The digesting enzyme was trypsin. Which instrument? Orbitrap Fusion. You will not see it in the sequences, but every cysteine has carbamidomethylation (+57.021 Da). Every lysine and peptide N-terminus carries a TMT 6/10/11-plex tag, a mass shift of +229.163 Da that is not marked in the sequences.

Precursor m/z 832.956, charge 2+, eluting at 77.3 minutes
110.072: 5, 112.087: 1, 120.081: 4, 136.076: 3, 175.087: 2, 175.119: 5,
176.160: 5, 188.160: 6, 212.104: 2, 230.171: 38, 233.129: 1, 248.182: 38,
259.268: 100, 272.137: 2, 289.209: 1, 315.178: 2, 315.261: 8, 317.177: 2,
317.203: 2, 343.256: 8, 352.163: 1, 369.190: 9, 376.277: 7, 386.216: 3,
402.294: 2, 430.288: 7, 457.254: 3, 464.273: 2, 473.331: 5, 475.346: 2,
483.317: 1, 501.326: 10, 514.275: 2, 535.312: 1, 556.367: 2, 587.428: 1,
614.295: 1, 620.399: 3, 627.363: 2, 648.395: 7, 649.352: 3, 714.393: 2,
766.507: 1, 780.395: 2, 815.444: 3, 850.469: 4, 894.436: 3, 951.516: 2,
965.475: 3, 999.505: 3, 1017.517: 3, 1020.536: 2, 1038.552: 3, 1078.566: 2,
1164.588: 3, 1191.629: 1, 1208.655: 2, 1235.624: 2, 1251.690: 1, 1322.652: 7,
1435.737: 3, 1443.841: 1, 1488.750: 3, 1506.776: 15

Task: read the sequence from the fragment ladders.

Precursor at m/z 832.956 and 2+, hence neutral mass 1663.897 Da.

In the y series, reading runs from the C-terminus and begins at water plus a proton (19.018):
y1 175.119: +156.101 = R
y3 386.216: +211.097 = tentatively N + P, order unknown
y4 457.254: +71.038 = A
y5 514.275: +57.021 = G
y6 627.363: +113.088 = L/I
y7 714.393: +87.030 = S
y8 815.444: +101.051 = T
y ion 1017.517: +202.073 = tentatively A + M, or D + S, order unknown
y ion 1164.588: +147.071 = F
y ion 1235.624: +71.036 = A
y ion 1322.652: +87.028 = S
From: last y ion; to: whole peptide (MH+); difference: 342.25 = L/I with the terminal +229.16

Series: b; read from: N-terminus; start: a proton (1.007):
b1 343.256: +342.249 = L/I with the terminal +229.16
b2 430.288: +87.032 = S
b3 501.326: +71.038 = A
b4 648.395: +147.069 = F
b ion 850.469: +202.074 = tentatively A + M, or D + S, order unknown
b ion 951.516: +101.047 = T
b ion 1038.552: +87.036 = S
b ion 1208.655: +170.103 = tentatively A + V, or G + L/I, order unknown

Together the steps give LSAF(202.074 Da)TSLGA(211.097 Da)R, with each open stretch written as its mass. Leu and Ile weigh the same, so both are written L.

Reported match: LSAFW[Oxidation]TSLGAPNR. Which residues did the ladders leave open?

W[Oxidation] weighs 202.074, for the gap of 202.074.
PN weighs 211.096, for the gap of 211.097.
Its calculated mass is 1663.888 Da, and the precursor gives 1663.897.

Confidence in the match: 90%
Annotation:
| m/z | ion |
|---|---|
| 175.119 | y1+ |
| 386.216 | y3+ |
| 457.254 | y4+ |
| 514.275 | y5+ |
| 627.363 | y6+ |
| 714.393 | y7+ |
| 815.444 | y8+ |
| 1017.517 | y9+ |
| 1164.588 | y10+ |
| 1235.624 | y11+ |
| 1322.652 | y12+ |
| 343.256 | b1+ |
| 430.288 | b2+ |
| 501.326 | b3+ |
| 648.395 | b4+ |
| 850.469 | b5+ |
| 951.516 | b6+ |
| 1038.552 | b7+ |
| 1208.655 | b9+ |
| 272.137 | y2-NH3+ |
| 369.190 | y3-NH3+ |
| 999.505 | y9-H2O+ |
| 483.317 | b3-H2O+ |
| 1020.536 | b7-H2O+ |
| 315.261 | a1+ |
| 402.294 | a2+ |
| 473.331 | a3+ |
| 620.399 | a4+ |
| 112.087 | immonium R-NH3 |
| 120.081 | immonium F |
| 230.171 | tag ion |